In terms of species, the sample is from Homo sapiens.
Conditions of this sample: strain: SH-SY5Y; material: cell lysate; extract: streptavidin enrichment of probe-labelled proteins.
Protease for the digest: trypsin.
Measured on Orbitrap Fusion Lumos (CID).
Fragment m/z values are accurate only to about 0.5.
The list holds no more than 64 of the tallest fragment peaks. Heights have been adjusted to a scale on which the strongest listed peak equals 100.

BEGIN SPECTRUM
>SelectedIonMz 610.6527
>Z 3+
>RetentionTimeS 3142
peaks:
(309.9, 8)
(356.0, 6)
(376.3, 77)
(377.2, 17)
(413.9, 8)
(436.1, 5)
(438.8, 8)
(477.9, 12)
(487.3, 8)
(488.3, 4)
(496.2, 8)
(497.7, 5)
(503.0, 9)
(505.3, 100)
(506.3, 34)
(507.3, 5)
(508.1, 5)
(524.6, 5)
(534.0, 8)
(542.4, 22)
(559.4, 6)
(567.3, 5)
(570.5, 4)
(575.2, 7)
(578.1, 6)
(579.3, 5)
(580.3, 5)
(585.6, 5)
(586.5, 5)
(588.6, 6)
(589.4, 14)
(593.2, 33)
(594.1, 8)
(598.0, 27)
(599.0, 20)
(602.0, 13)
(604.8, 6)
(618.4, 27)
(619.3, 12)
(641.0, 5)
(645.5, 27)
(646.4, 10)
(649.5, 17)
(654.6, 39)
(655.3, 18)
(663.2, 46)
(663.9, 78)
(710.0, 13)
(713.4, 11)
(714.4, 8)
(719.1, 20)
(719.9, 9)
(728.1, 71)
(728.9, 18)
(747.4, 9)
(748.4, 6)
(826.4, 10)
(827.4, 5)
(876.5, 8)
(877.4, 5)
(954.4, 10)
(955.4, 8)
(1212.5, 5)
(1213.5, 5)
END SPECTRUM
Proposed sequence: AHTSSTQLQEELEK[TMT6plex] (prob. 0.99)
PTMs: a TMT 6/10/11-plex tag on K14 | Matched intensity: 61% | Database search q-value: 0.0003 | Precursor neutral mass: 1828.936 Da | Residues the ladder does not order: A1-Q7
Ions assigned: 376.3: y_1, 377.2: y_1 iso1, 413.9: b_8++, 438.8: y_5++, 477.9: b_9++, 487.3: y_2-H2O, 503.0: y_6++, 505.3: y_2, 506.3: y_2 iso1, 542.4: b_10++, 559.4: y_7++, 567.3: b_6-H2O, 598.0: b_11-H2O++, 604.8: precursor-H2O+++, 618.4: y_3, 619.3: y_3 iso1, 654.6: b_12-H2O++, 663.2: b_12++, 713.4: b_7, 719.1: b_13-H2O++, 728.1: b_13++, 747.4: y_4, 748.4: y_4 iso1, 826.4: b_8, 827.4: b_8 iso1, 876.5: y_5, 877.4: y_5 iso1, 954.4: b_9, 1212.5: b_11, 1213.5: b_11 iso1